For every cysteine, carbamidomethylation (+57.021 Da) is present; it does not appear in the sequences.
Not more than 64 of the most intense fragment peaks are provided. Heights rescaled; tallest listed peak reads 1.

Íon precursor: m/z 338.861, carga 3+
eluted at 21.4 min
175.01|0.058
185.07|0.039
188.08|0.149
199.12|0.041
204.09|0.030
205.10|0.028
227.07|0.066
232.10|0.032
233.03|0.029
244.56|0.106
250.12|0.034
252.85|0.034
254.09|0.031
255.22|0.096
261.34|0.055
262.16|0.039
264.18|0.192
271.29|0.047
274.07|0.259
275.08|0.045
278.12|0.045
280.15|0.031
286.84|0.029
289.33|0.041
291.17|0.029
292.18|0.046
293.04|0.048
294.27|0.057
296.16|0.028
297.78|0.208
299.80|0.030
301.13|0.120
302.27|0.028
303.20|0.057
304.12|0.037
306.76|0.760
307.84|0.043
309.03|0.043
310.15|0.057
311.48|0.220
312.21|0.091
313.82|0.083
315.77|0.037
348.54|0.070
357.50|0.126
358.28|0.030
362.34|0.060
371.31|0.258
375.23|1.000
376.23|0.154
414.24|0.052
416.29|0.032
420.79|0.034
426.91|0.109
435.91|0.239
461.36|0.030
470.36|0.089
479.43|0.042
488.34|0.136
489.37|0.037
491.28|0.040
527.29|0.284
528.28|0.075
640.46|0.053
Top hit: GSRPEITVR
How sure: 0.99
Elemental formula: C42H75N15O14 | Cleavages seen: 6 of 8 | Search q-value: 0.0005 | Order not fixed by the main ion series: G1-S2, P4-E5
Fragment matches: y1 (175.01), y3 2+ (188.08), y4 2+ (244.56), b5-H2O 2+ (255.22), b5 2+ (264.18), y2 (274.07), b3 (301.13), b7 2+ (371.31), y3 (375.23), y3 M+1 (376.23), y7-H2O 2+ (426.91), y7 2+ (435.91), y8-H2O 2+ or y4-H2O (470.36), y4 (488.34), y4 M+1 (489.37), b5 (527.29), b5 M+1 (528.28)

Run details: Organism: Trypanosoma cruzi Dm28c. Experimental condition: strain: Dm28c; genotype: wild type. Proteins were cut into peptides with trypsin. The experiment used LTQ Orbitrap XL ETD as its mass spectrometer. Fragment tolerance: 0.5 m/z.